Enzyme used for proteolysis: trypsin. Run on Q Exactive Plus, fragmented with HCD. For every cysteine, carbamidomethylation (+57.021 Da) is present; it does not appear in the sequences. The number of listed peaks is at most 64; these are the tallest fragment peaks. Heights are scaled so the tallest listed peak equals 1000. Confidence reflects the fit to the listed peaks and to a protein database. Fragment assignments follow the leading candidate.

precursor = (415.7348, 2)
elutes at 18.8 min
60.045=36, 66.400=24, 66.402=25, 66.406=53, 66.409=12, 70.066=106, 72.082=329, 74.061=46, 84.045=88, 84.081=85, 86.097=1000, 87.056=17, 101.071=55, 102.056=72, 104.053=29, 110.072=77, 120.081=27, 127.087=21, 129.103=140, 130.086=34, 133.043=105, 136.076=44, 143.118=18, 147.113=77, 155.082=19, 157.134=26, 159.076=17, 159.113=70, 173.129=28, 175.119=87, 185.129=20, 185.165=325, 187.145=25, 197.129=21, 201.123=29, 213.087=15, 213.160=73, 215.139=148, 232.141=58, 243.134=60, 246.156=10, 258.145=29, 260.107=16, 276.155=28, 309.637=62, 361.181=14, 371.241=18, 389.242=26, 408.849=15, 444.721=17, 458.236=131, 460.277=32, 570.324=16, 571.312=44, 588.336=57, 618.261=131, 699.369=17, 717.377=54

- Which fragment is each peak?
  imm E-18 84.05, imm K-17 84.08, imm L/I 86.10, imm Q 101.07, imm E 102.06, y1-18 129.10, y1-17 130.09, y1 147.11, a2 215.14, b2 243.13, y2-18 258.15, y2 276.16, y3 389.24, y4 460.28, y5-18 570.32, y5-17 571.31, y5 588.34, y6-18 699.37, y6 717.38

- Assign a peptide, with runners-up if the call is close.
  LEQALEK (almost certain)

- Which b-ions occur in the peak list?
  b2.